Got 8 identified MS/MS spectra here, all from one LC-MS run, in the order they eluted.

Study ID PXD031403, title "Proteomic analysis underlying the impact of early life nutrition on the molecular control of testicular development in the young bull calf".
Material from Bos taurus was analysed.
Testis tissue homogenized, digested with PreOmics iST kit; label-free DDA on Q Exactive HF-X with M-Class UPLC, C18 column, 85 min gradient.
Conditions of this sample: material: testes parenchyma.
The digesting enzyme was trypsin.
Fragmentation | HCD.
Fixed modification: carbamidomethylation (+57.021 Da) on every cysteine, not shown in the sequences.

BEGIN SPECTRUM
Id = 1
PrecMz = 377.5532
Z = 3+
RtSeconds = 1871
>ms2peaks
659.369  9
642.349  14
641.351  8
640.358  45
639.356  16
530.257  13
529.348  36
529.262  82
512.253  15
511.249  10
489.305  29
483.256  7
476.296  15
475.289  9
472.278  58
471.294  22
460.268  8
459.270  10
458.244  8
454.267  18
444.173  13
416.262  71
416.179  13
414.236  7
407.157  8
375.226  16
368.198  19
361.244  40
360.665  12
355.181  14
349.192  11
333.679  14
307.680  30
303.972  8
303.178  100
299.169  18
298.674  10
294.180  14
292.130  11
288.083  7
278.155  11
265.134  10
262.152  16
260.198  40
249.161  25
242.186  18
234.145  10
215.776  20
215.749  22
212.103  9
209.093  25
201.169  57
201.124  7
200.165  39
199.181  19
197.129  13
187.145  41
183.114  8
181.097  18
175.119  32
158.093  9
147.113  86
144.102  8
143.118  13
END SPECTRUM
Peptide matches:
1. LKGDDLQTIK: 99%
Peak labels: 147.113 is y(1)+ | 242.186 is b(2)+ | 260.198 is y(2)+ | 265.134 is b(5)++ | 278.155 is y(7)+++ | 288.083 is internal GDD | 361.244 is y(3)+ | 414.236 is b(4)+ | 416.179 is internal KGDD | 471.294 is y(4)-H2O+ | 472.278 is y(4)-NH3+ | 489.305 is y(4)+ | 511.249 is b(5)-H2O+ | 529.262 is b(5)+ | 642.349 is b(6)+

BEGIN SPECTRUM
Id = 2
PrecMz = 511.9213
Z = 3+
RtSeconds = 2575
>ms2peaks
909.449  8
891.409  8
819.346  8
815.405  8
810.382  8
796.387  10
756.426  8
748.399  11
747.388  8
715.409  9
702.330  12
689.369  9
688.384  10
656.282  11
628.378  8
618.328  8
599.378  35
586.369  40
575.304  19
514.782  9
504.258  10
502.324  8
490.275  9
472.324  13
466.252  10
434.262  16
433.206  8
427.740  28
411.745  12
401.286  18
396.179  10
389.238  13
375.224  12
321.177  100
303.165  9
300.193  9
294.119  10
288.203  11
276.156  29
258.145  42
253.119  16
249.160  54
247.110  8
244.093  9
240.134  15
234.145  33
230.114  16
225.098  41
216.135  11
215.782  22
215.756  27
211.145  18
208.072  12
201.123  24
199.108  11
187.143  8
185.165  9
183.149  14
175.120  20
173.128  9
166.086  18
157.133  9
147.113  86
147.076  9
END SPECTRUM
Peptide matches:
1. MTAHTNYENAIIR: 90%
Peak labels: 175.120 is y(1)+ | 288.203 is y(2)+ | 401.286 is y(3)+ | 472.324 is y(4)+ | 586.369 is y(5)+ | 656.282 is b(6)+ | 715.409 is y(6)+ | 819.346 is b(7)+

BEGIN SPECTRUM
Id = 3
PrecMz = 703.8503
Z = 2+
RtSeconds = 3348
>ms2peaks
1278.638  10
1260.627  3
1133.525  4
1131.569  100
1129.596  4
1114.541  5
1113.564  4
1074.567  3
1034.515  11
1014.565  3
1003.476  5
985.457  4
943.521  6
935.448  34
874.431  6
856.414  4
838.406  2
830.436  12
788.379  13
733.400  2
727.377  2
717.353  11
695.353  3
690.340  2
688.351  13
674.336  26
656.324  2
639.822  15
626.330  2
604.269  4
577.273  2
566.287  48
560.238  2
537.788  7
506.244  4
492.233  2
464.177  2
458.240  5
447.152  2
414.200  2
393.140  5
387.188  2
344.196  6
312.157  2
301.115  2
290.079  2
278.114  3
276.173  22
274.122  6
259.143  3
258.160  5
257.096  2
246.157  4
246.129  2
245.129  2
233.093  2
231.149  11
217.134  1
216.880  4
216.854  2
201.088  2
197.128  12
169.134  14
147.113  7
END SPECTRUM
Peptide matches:
1. YNDALIINEDAR: 90%
Peak labels: 246.157 is y(2)+ | 278.114 is b(2)+ | 393.140 is b(3)+ | 447.152 is b(4)-NH3+ | 464.177 is b(4)+ | 560.238 is b(5)-NH3+ | 604.269 is y(5)+ | 690.340 is b(6)+ | 717.353 is y(6)+ | 830.436 is y(7)+ | 943.521 is y(8)+ | 1014.565 is y(9)+ | 1129.596 is y(10)+
Apparently also in the isolation window: LCEEWPVDETK [z=2] - 147.113 is y(1)+ | 274.122 is b(2)+ | 492.233 is y(4)+ | 688.351 is y(6)+ | 874.431 is y(7)+ | 1003.476 is y(8)+

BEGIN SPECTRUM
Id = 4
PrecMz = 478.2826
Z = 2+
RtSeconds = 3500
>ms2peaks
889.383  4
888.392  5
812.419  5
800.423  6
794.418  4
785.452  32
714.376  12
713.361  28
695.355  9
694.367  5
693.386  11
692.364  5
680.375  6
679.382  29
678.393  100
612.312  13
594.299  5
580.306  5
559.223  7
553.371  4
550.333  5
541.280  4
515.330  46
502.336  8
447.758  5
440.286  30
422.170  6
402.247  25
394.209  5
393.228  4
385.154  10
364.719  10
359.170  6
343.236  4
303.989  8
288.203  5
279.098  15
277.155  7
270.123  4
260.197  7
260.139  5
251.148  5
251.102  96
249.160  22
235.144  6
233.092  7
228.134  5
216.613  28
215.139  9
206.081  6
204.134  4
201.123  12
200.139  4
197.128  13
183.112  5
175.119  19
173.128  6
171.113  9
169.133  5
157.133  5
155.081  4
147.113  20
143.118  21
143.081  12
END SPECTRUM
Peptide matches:
1. AVGPETLLR: 90%
Peak labels: 143.118 is a(2)+ | 171.113 is b(2)+ | 175.119 is y(1)+ | 200.139 is a(3)+ | 228.134 is b(3)+ | 288.203 is y(2)+ | 364.719 is y(6)++ | 393.228 is y(7)++ | 502.336 is y(4)+ | 785.452 is y(7)+

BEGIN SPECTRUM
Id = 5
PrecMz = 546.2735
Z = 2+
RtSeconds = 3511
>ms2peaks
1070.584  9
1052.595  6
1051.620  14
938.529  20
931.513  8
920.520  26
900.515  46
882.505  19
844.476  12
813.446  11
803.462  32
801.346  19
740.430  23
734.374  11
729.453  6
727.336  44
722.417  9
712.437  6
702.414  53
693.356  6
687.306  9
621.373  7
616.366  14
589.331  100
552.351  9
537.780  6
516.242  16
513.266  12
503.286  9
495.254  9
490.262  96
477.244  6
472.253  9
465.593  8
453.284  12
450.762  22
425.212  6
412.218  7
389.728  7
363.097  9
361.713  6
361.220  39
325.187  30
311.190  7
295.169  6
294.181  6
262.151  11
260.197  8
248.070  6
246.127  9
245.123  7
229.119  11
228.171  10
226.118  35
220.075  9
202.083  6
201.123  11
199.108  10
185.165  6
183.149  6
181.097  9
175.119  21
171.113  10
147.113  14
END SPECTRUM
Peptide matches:
1. CSDILNEIK: 90%
Peak labels: 147.113 is y(1)+ | 220.075 is a(2)+ | 248.070 is b(2)+ | 260.197 is y(2)+ | 363.097 is b(3)+ | 503.286 is y(4)+ | 616.366 is y(5)+ | 729.453 is y(6)+ | 844.476 is y(7)+ | 931.513 is y(8)+

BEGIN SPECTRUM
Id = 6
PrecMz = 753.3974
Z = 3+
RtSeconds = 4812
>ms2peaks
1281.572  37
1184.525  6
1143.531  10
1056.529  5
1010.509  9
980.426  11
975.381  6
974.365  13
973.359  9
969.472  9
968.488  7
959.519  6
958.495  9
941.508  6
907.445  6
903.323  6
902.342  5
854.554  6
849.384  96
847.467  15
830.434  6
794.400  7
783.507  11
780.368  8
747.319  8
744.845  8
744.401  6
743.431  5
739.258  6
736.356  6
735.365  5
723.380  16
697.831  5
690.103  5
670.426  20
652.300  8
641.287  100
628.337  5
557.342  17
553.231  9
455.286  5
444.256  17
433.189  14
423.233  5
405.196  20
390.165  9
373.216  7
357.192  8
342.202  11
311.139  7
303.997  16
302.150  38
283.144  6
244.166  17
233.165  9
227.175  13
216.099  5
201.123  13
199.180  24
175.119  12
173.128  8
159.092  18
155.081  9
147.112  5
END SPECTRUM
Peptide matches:
1. IIDIIDTTGSGDVNTATVVEPK: 90%
2. IDRIEESDQGPYAIILAPTR as its M+1 isotope: 5%
More than one sequence is compatible with the scan.
Peak labels under the best match: 147.112 is y(1)+ | 199.180 is a(2)+ | 227.175 is b(2)+ | 244.166 is y(2)+ | 342.202 is b(3)+ | 455.286 is b(4)+ | 743.431 is y(7)+

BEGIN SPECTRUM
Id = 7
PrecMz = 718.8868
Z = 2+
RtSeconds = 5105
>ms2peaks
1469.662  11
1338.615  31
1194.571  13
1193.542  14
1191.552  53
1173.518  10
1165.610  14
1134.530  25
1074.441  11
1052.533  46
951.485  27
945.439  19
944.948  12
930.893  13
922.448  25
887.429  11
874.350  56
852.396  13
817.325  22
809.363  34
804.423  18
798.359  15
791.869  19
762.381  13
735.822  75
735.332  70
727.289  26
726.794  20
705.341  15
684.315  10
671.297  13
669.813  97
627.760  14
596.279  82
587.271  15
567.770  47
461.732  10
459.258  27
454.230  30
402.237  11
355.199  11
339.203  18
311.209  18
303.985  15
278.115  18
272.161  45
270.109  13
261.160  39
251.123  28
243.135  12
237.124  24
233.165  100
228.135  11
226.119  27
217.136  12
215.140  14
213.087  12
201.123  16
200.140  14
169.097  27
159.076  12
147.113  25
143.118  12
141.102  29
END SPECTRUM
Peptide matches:
1. SALITFVESGVADK: 90%
Peak labels: 147.113 is y(1)+ | 159.076 is b(2)+ | 272.161 is b(3)+ | 705.341 is y(7)+ | 951.485 is y(9)+ | 1052.533 is y(10)+ | 1165.610 is y(11)+

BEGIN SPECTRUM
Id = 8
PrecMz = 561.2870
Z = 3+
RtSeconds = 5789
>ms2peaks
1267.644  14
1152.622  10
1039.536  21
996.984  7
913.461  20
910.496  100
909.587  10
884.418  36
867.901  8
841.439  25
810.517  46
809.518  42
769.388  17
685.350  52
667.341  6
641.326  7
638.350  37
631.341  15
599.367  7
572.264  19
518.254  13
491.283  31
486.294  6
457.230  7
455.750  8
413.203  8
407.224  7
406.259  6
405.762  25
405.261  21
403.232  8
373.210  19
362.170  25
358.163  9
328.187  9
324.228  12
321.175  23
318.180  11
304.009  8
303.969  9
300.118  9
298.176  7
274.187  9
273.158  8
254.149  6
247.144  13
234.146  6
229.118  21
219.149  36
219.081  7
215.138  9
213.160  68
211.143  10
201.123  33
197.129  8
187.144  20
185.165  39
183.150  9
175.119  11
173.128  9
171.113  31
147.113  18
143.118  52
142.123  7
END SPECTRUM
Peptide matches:
1. SGKPSDLLDMFGISSK: 99%
Peak labels: 147.113 is y(1)+ | 234.146 is y(2)+ | 273.158 is b(3)+ | 300.118 is internal PSD | 318.180 is internal FGI | 321.175 is y(3)+ | 413.203 is internal PSDL | 457.230 is b(9)++ | 491.283 is y(5)+ | 572.264 is b(6)+ | 638.350 is y(6)+ | 667.341 is b(7)-H2O+ | 685.350 is b(7)+ | 769.388 is y(7)+ | 884.418 is y(8)+ | 913.461 is b(9)+